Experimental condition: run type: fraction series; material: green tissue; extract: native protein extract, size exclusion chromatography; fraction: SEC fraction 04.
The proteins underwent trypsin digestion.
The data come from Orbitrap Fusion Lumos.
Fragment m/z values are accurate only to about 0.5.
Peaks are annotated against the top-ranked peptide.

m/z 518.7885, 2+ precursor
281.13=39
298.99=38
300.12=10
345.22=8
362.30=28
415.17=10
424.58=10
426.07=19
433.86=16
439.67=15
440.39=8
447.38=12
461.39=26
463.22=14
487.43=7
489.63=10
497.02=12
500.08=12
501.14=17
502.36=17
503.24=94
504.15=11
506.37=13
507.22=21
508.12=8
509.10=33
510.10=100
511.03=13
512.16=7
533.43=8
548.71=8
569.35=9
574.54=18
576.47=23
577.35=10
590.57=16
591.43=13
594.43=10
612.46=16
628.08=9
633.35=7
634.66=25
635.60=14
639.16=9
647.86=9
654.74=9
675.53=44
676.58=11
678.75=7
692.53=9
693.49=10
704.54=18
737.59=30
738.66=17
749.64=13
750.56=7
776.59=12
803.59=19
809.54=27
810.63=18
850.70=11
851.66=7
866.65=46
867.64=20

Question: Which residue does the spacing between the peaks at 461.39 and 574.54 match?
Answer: They sit 113.15 apart, and that matches leucine or isoleucine (L/I) (residue mass 113.08).

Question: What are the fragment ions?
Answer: 362.30 -> y3 +TNK | 461.39 -> y4 +V | 574.54 -> y5 +L | 737.59 -> y6 +Y | 866.65 -> y7 +E | 433.86 -> y7++ | 576.47 -> b5 | 675.53 -> b6 +V | 776.59 -> b7 +T | 345.22 -> y3-NH3 | 510.10 -> p-H2O++ | 577.35 -> b5 13C | 676.58 -> b6 13C | 738.66 -> y6 13C | 867.64 -> y7 13C

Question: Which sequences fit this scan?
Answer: GIEYLVTNK
Probability correct: 0.99

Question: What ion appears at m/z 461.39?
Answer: m/z 461.39 represents y4, namely the last 4 residues (VTNK), charge 1+.

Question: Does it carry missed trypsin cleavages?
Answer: None were missed.

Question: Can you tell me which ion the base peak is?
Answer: That's p-H2O++ at m/z 510.10, in other words the whole peptide after loss of water.

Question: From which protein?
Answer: SEC7 domain-containing protein (SELMODRAFT_85621, D8R6C8), residues 514 to 522; the same sequence is also encoded elsewhere (other genes: 1).